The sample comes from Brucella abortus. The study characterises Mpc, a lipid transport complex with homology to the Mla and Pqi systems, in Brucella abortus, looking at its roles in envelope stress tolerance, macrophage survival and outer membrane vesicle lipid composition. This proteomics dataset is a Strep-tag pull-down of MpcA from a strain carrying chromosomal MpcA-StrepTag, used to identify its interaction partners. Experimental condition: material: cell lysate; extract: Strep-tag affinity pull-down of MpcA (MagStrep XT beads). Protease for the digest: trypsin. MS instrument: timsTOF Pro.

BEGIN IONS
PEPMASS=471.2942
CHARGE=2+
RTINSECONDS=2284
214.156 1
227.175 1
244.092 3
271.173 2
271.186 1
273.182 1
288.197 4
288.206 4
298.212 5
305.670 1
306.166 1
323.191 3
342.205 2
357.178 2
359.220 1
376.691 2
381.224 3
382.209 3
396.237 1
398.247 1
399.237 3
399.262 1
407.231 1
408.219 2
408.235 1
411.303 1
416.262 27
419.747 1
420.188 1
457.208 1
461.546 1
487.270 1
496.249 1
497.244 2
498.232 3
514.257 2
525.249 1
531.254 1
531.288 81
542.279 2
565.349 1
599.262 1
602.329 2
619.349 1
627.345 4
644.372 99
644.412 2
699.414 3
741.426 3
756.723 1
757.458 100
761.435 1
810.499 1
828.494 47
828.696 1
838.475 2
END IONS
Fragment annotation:
y2: 288.206
y3: 416.262
y4: 531.288
y5: 644.372
y6: 757.458
y7: 828.494
b3: 298.212
y2-NH3: 271.173
y3-NH3: 399.237
y4-NH3: 514.257
y5-NH3: 627.345
internal-LL: 227.175
internal-DQ: 244.092
internal-LLD: 342.205
internal-LDQ: 357.178
Likeliest peptide: LALLDQIR
Confidence: confident, 99%
Alternative assignments: none
Modified residues: none; Cleavages seen: 6 of 7; From protein: Glycine--tRNA ligase beta subunit (glyS, Q57EW1); Residues: 756-763; Protein's organism: Brucella abortus; Measured neutral mass: 940.574 Da